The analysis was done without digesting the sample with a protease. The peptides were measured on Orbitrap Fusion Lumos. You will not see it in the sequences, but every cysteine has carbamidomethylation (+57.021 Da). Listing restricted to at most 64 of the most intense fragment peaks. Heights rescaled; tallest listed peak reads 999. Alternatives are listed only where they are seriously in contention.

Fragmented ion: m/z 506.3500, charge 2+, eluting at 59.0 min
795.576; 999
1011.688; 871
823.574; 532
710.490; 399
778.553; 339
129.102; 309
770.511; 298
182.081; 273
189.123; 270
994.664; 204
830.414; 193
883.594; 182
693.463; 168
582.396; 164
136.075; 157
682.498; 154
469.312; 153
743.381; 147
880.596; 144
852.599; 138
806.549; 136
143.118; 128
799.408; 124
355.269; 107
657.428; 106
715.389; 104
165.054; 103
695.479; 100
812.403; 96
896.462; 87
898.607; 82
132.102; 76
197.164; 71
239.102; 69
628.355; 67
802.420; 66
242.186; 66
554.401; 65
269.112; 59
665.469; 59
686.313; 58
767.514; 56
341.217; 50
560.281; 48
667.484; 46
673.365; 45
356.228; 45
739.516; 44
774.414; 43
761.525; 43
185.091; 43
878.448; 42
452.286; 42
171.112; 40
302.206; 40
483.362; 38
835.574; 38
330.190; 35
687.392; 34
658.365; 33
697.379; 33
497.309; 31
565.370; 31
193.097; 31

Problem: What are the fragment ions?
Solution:
132.102  y1
171.112  y2-H2O
189.123  y2
242.186  b2
302.206  y3
341.217  int. NLI
355.269  b3
356.228  int. LKN
469.312  int. LLKN
483.362  b4
657.428  y6
682.498  a6
693.463  b6-NH3
710.490  b6
770.511  y7
795.576  a7
806.549  b7-NH3
823.574  b7
852.599  a8
880.596  b8
883.594  y8
1011.688  parent

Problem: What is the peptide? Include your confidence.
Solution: KLLKNLIGI
ID confidence: very high
Close rivals: nothing close
Further peaks fit a co-eluting peptide: DPIRGFGSY, 2+, precursor 506.25. Ions: y1 182.081, y2 269.112, b7 743.381, y7 799.408, b8 830.414, y8 896.462